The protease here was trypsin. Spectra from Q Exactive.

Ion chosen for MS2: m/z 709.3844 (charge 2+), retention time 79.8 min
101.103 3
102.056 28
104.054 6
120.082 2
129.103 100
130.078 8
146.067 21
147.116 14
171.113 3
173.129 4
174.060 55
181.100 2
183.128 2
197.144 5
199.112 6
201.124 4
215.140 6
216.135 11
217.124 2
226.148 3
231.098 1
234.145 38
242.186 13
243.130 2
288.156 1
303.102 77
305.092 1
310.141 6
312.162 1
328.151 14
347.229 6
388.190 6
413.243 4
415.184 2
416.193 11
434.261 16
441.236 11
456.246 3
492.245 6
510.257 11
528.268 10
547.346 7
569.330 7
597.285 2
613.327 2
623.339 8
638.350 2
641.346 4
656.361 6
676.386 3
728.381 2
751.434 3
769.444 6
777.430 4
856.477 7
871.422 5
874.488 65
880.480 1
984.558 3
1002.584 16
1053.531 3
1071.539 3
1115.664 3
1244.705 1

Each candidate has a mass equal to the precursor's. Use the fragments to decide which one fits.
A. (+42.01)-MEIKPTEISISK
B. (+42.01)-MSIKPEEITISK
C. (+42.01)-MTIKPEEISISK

A, which is (+42.01)-MEIKPTEISISK. Matched b and y ion counts: 14 for A, 5 for B and 11 for C.

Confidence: high
Peak labels:
y2 234.15
y3 347.23
y4 434.26
y5 547.35
y6 676.39
y7 777.43
y8 874.49
y9 1002.58
y10 1115.66
y11 1244.71
b1 174.06
b2 303.10
b7 871.42
b9 1071.54
y1-H2O 129.10
y2-H2O 216.14
y8-H2O 856.48
b9-H2O 1053.53
a3 388.19
int. IS-CO 173.13
int. IS 201.12
int. TE 231.10
int. IK 242.19
int. SIS 288.16
int. PTE-H2O 310.14
int. PTE 328.15
int. PTEI 441.24
int. KPTE 456.25
int. PTEIS 528.27
int. PTEISI 641.35
immonium E 102.06
immonium M 104.05